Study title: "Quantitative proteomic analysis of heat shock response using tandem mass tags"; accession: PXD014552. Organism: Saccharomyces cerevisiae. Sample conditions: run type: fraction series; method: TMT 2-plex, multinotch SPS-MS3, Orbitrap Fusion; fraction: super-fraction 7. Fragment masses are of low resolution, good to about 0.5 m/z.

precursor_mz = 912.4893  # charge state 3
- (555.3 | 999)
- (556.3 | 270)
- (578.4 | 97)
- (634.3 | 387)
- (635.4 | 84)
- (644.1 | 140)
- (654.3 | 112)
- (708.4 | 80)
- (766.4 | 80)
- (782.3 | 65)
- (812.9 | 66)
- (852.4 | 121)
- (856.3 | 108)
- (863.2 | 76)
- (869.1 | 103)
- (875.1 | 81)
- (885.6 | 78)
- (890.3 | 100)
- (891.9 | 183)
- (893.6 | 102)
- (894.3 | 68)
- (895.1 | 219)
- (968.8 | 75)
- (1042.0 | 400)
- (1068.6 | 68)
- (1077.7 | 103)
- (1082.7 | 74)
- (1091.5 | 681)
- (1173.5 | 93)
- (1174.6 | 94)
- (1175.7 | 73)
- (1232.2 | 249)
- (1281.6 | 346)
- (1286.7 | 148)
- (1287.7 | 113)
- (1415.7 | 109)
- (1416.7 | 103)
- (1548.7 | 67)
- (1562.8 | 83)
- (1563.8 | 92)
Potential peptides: unknown
Precursor neutral mass: 2734.446 Da